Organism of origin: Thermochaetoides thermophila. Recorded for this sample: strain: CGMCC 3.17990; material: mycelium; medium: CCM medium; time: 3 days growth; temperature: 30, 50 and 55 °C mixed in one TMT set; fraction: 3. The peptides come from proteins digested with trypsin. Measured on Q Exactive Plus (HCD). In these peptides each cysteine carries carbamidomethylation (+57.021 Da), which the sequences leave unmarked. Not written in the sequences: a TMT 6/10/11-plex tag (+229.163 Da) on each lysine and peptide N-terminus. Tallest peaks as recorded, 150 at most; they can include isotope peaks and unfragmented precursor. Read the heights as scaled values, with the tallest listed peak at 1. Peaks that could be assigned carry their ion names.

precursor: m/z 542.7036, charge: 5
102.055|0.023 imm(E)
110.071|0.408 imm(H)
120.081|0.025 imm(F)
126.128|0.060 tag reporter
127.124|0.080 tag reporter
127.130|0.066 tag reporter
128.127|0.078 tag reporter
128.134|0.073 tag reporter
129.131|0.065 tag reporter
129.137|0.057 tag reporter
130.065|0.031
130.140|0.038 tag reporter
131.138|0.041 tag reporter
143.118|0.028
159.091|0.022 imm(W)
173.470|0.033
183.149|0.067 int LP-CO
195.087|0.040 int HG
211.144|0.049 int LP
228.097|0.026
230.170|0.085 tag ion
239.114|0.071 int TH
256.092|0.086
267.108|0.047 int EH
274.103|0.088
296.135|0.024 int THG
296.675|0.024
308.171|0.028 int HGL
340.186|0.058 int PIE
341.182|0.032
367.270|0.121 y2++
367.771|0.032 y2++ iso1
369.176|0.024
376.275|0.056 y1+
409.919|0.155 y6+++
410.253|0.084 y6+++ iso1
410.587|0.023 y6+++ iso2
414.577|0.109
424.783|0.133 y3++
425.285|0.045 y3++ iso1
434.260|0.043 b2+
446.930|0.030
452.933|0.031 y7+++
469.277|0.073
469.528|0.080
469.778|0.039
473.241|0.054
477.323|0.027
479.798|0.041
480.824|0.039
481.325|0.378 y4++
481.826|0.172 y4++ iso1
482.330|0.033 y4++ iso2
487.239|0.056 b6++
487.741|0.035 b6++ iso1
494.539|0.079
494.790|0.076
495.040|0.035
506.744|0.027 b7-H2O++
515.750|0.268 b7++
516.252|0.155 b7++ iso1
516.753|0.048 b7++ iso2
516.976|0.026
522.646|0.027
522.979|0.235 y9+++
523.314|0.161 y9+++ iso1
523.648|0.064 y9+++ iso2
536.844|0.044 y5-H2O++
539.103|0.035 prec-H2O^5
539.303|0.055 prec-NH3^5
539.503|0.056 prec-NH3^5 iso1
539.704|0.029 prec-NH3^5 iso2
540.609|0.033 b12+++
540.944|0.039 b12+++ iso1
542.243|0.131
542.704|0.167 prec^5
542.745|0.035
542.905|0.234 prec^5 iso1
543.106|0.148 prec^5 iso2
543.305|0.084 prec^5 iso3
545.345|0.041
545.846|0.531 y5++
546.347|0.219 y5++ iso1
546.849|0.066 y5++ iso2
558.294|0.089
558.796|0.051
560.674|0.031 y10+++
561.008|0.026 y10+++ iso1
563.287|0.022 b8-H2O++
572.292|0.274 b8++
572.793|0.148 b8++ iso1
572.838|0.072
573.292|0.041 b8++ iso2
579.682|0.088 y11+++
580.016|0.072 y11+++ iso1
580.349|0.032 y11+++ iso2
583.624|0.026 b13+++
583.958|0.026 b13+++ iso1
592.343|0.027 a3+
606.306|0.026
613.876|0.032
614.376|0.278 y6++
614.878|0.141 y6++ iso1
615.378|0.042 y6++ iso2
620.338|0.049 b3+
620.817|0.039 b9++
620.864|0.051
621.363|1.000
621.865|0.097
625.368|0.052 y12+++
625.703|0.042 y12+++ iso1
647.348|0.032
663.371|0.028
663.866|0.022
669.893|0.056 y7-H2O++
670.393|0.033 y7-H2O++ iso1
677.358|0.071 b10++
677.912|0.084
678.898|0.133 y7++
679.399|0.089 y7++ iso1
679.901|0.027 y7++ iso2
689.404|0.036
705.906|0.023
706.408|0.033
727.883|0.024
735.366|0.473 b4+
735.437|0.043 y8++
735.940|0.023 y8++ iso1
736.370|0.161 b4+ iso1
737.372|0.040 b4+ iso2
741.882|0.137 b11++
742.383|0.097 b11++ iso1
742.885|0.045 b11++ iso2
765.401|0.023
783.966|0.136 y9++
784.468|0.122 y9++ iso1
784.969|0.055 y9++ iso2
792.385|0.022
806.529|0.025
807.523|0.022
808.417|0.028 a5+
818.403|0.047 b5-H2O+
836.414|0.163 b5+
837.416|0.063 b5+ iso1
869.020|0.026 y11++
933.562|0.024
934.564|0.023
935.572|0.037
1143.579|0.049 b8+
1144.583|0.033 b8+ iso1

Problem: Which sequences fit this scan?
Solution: FGWDTHGLPIEHEIDKK - very strong

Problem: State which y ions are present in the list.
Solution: y1, y2, y3, y4, y5, y6, y7, y8, y9, y10, y11 and y12.

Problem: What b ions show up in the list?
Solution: b2, b3, b4, b5, b6, b7, b8, b9, b10, b11, b12 and b13.

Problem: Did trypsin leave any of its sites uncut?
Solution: 1, located after K16.